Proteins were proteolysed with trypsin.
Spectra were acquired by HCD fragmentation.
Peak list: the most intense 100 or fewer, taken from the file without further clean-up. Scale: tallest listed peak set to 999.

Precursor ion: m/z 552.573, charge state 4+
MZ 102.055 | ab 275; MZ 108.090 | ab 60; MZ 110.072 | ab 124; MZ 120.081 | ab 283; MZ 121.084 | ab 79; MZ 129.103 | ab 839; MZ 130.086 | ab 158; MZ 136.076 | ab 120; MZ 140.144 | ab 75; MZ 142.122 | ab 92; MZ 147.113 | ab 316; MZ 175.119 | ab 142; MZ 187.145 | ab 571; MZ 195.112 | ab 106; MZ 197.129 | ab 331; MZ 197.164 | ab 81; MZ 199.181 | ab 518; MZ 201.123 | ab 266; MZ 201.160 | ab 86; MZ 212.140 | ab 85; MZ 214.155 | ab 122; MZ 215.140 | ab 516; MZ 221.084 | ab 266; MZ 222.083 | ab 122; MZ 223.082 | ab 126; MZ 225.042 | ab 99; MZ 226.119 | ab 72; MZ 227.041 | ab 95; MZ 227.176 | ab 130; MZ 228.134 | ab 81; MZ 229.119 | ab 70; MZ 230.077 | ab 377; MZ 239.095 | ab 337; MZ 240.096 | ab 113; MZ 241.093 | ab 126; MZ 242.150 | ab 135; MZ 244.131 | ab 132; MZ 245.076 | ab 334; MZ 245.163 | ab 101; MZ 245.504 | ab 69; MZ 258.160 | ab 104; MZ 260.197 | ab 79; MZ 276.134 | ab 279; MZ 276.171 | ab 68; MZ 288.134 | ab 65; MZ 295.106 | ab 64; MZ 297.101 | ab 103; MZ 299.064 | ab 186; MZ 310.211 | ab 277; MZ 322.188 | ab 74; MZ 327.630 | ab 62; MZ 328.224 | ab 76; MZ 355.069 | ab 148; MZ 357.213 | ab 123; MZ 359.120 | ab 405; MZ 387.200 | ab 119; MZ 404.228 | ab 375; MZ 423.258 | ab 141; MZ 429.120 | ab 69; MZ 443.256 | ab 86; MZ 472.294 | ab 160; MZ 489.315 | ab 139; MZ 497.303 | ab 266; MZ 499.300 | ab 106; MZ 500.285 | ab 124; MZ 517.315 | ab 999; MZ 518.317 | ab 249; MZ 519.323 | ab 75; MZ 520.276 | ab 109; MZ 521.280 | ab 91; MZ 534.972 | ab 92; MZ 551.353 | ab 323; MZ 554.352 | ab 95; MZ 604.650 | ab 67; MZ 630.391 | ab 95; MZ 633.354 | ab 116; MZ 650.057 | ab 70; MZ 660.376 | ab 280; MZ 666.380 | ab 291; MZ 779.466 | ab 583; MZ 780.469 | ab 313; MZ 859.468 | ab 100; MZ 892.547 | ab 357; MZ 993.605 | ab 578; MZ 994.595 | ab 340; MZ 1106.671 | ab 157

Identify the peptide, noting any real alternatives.
KFQILNDEIITILDKYLK
Estimated probability: 0.99

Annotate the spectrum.
y1 (147.113); y2 (260.197); y3 (423.258); y5 (666.380); y6 (779.466); y7 (892.547); y8 (993.605); y8(2+) (497.303); y9 (1106.671); b2 (276.171); b3 (404.228); b4 (517.315); b5 (630.391); b7 (859.468); y1-H2O (129.103); y1-NH3 (130.086); b2-H2O (258.160); b3-NH3 (387.200); b4-H2O (499.300); b4-NH3 (500.285); a4 (489.315); int(IIT-H2O) (310.211); int(IIT) (328.224); int(LDK) (357.213); int(NDE) (359.120); int(LDKY) (520.276); immonium E (102.055); immonium F (120.081); immonium Y (136.076); immonium F M+1 (121.084); b4 M+1 (518.317); b4 M+2 (519.323); y6 M+1 (780.469)

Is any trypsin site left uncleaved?
Yes, 2: after K1 and K15.